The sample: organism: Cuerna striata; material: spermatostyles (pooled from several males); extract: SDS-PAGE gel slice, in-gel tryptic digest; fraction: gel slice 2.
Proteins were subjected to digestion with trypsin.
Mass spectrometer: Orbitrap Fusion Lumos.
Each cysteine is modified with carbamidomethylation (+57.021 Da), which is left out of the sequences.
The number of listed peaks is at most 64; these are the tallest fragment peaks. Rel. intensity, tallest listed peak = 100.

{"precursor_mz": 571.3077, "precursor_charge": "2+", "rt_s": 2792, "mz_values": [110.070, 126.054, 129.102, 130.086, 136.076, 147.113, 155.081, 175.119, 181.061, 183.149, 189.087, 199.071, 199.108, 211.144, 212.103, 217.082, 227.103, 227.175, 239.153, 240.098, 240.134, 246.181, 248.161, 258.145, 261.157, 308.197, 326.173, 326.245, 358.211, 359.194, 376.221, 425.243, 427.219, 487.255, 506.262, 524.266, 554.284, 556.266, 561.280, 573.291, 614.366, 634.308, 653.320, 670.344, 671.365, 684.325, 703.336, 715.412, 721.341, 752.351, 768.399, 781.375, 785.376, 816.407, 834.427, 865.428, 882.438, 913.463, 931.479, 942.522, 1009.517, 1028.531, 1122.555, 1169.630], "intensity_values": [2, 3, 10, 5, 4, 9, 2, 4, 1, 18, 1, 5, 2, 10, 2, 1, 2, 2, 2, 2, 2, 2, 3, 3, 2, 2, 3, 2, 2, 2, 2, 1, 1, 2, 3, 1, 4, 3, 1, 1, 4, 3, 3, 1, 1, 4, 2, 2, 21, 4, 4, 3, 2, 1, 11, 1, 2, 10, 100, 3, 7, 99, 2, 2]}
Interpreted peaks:
ion	m/z
y(1)-H2O	129.10
y(1)-NH3	130.09
y(1)	147.11
a(2)	183.15
internal-SE-CO	189.09
internal-SE-H2O	199.07
b(2)	211.14
internal-SE	217.08
y(2)	248.16
b(3)	308.20
y(3)-H2O	358.21
y(3)-NH3	359.19
y(3)	376.22
internal-PLSE	427.22
y(4)-H2O	487.26
y(9)-NH3^2	506.26
internal-PLSEE	556.27
y(5)	634.31
internal-PPLSEE	653.32
internal-PLSEEQ	684.33
y(6)-H2O	703.34
y(6)	721.34
y(7)-H2O	816.41
y(7)	834.43
y(8)-H2O	913.46
y(8)	931.48
y(9)	1028.53
Peptide: IPPLSEEQTK
Estimated probability: 0.99
Modifications: none
Formula: C50H84N12O18
Monoisotopic mass: 1140.6027 Da
Precursor mass error: -1.6 ppm
Explained intensity: 79%
Observed mass: 1140.601 Da
Residues the ladder does not order: none